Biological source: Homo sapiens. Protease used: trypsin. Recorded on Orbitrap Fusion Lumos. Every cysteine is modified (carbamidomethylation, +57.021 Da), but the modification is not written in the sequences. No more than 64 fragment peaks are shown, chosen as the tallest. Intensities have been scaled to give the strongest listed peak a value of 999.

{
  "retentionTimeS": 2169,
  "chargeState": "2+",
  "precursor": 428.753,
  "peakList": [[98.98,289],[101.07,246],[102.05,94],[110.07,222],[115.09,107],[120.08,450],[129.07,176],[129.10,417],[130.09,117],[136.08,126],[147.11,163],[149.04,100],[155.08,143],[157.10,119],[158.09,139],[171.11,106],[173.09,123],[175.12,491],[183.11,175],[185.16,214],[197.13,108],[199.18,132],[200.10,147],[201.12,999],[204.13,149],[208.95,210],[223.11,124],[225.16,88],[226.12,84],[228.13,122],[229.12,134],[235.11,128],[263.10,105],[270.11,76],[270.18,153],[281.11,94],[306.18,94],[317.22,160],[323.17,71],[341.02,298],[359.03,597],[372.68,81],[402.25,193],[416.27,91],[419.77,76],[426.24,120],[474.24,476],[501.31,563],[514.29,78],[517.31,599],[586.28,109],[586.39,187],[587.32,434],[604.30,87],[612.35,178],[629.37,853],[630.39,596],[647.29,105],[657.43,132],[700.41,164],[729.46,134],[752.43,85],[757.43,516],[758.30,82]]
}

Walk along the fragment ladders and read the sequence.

Precursor record: m/z 428.753 | charge 2+ | neutral mass 855.491 Da.

The y series is read from the C-terminus and starts from water plus a proton (19.018):
y1 175.12: +156.10 = R
y 474.24: +299.12 = a gap (residues unknown)
y 587.32: +113.08 = L/I
y 700.41: +113.09 = L/I
y 757.43: +57.02 = G
Last y ion to whole peptide (MH+): 99.07 = V

Reading the b ions from the N-terminus, with a proton (1.007) as the start:
b 157.10: +156.09 = perhaps R, or G + V (order unknown)
b 270.18: +113.08 = L/I

Sequence with mass gaps: VGLL[gap 299.12]R. Each L may be isoleucine.

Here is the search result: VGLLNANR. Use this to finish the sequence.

NAN weighs 299.123, for the gap of 299.12.
The peptide's calculated mass is 855.493 Da.

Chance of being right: 98%
Annotation: y7 at 757.43 | y1 at 175.12 | y4 at 474.24 | y5 at 587.32 | a2 at 129.10 | y6 at 700.41 | b3 at 270.18 | y1-17 at 158.09 | b2 at 157.10